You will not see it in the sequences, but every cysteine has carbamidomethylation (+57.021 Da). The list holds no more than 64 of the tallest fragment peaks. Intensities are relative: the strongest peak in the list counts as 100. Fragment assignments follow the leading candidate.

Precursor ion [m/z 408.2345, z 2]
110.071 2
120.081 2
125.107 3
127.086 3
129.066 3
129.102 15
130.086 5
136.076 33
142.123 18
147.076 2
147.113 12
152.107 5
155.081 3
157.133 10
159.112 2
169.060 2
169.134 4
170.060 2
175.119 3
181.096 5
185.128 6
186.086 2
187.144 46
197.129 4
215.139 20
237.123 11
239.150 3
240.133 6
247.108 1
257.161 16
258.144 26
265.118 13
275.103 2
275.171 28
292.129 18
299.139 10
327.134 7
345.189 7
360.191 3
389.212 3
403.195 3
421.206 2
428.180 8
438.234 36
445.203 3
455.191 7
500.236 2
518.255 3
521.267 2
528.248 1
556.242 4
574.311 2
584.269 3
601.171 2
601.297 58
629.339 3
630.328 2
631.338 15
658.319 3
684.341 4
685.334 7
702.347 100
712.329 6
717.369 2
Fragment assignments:
ion	m/z
y1+ +K	147.113
y2+ +Q	275.171
y3+ +N	389.212
y4+ +E	518.255
y5+ +L	631.338
b2+ +IA	185.128
y1-H2O+	129.102
y1-NH3+	130.086
y2-H2O+	257.161
y2-NH3+	258.144
a2+	157.133
Matches:
* IALENQK | 95%
Mass error: -0.5 ppm | Intensity explained: 22% | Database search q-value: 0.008 | Order not fixed by the main ion series: I1-A2

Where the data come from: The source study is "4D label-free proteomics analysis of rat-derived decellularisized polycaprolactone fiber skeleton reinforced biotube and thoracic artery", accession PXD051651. Taxon: Rattus norvegicus. Protein digestion was performed with trypsin. Acquired on Orbitrap Fusion with HCD.